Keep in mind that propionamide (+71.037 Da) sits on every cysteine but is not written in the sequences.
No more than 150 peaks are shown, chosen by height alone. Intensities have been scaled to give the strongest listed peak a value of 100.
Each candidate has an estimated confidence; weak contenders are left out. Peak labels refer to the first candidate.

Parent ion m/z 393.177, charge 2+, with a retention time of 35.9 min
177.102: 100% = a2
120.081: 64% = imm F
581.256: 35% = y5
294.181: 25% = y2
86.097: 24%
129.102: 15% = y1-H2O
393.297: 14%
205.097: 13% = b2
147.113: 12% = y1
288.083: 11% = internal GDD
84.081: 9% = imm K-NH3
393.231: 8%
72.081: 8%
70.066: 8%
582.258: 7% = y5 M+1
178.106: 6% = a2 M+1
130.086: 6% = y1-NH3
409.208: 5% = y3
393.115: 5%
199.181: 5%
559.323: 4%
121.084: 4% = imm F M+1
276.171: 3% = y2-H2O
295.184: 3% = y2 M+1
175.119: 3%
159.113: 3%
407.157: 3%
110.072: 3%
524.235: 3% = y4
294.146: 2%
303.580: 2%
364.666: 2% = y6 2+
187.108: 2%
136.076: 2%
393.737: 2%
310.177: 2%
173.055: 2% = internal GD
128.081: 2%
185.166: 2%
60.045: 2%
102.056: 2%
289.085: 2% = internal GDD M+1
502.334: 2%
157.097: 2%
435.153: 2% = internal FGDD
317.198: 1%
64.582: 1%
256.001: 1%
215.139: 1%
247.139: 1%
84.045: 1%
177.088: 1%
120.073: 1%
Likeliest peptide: GFGDDFK [99%]
Modified residues: none
Formula: C36H48N8O12
Matched intensity: 73%
Bonds covered: 6 of 6
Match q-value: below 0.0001
Protein: Beta-hexosaminidase subunit alpha (HEXA, Q0V8R6)
Protein positions: 343-349
Protein's organism: Bos taurus

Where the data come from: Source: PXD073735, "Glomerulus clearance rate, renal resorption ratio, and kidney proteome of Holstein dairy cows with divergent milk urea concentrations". Sample organism: Bos taurus. Sample details: strain: German Holstein; material: kidney cortex and medulla; medium: total mixed ration, 15% crude protein. Enzyme used for proteolysis: trypsin. Acquisition instrument: Q Exactive HF.